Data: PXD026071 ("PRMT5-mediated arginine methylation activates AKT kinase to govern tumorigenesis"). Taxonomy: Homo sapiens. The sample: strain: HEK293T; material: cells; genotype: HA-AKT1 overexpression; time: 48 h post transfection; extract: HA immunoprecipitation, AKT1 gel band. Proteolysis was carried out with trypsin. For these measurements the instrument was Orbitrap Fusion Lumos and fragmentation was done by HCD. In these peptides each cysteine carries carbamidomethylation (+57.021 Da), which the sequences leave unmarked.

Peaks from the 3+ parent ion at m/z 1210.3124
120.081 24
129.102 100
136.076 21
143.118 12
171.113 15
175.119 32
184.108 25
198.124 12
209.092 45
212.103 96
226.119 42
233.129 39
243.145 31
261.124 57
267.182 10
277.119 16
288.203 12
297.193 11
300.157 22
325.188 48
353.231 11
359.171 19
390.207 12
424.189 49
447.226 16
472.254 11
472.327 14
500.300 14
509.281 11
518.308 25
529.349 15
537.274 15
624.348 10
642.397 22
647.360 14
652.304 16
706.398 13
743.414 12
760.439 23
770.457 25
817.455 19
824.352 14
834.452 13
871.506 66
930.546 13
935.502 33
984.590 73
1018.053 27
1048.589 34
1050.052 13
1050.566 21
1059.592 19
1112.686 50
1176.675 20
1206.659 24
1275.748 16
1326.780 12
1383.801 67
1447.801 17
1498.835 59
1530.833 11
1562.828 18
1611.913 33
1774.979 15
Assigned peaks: 120.081 [immonium F] | 136.076 [immonium Y] | 175.119 [y1+] | 226.119 [b2-NH3+] | 243.145 [b2+] | 288.203 [y2+] | 300.157 [internal ELG] | 325.188 [internal PNL] | 353.231 [b3-H2O+] | 359.171 [internal FPN] | 390.207 [internal FEL] | 424.189 [internal PYY] | 447.226 [internal FELG] | 472.327 [y4+] | 500.300 [b4-H2O+] | 518.308 [b4+] | 537.274 [internal LPYY] | 642.397 [y6-CH4SO+] | 647.360 [b5+] | 652.304 [internal PYYID] | 706.398 [y6+] | 743.414 [b6-NH3+] | 760.439 [b6+] | 770.457 [y7-CH4SO+] | 817.455 [b7+] | 834.452 [y7+] | 871.506 [y8-CH4SO+] | 930.546 [b8+] | 935.502 [y8+] | 984.590 [y9-CH4SO+] | 1018.053 [y18-CH4SO++] | 1048.589 [y9+] | 1050.052 [y18++] | 1059.592 [b9+] | 1112.686 [y10-CH4SO+] | 1176.675 [y10+] | 1206.659 [b10+] | 1275.748 [y11+] | 1326.780 [y12-CH4SO+] | 1383.801 [y13-CH4SO+] | 1447.801 [y13+] | 1498.835 [y14-CH4SO+] | 1530.833 [b13+] | 1562.828 [y14+] | 1611.913 [y15-CH4SO+] | 1774.979 [y16-CH4SO+]
Suggested sequence: NKKFELGLEFPNLPYYIDGDVKLTQSM(+15.99)AIIR (secure)
Modifications: oxidation on M27 | Chemical formula: C167H262N40O48S | Calculated mass: 3627.9011 Da | Mass error: +3.9 ppm | Explained intensity: 69% | Bond coverage: 20 of 30 | Protein: Glutathione S-transferase class-mu 26 kDa isozyme (P08515) | Position in protein: 43-73 | Organism: Schistosoma japonicum | Neutral mass: 3627.915 Da | Residues the ladder does not order: N1-K2, K3-F4, P11-L13, P14-I17, G19-D20, S26-M27, A28-I29